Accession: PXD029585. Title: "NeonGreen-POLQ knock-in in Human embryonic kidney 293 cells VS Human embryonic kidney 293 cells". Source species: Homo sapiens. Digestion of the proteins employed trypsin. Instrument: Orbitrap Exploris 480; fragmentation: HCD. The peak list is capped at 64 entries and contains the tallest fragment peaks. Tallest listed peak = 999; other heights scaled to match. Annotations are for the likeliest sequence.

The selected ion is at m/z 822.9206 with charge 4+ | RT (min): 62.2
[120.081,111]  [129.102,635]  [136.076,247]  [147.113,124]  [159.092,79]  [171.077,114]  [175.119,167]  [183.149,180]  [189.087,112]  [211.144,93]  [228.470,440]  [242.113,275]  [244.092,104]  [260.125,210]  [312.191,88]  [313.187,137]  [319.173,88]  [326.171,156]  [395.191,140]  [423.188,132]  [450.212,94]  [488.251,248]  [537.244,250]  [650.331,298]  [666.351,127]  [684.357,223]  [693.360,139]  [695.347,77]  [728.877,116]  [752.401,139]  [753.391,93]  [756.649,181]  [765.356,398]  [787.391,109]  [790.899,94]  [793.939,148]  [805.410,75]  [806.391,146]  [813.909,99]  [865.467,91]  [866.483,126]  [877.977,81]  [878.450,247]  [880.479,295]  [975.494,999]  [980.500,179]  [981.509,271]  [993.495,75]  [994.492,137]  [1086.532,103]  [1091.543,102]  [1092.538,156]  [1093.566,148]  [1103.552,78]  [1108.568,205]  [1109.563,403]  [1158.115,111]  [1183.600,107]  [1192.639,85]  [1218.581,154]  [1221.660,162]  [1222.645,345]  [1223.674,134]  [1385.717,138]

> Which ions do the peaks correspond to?
175.119 (y1); 260.125 (y5-H2O(2+)); 312.191 (internal PLT); 313.187 (internal PSK); 319.173 (y3); 326.171 (internal PLD); 450.212 (y4); 488.251 (y9(2+)); 537.244 (y5); 650.331 (y6); 666.351 (b6-H2O); 684.357 (b6); 765.356 (y7); 793.939 (b15(2+)); 878.450 (y8); 880.479 (b8); 975.494 (y9); 1086.532 (y10-NH3); 1093.566 (b21(2+)); 1103.552 (y10); 1218.581 (y11)

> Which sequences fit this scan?
DEKPLTPVPSKPPVTPATSQDQPLDLSMGSR [90%]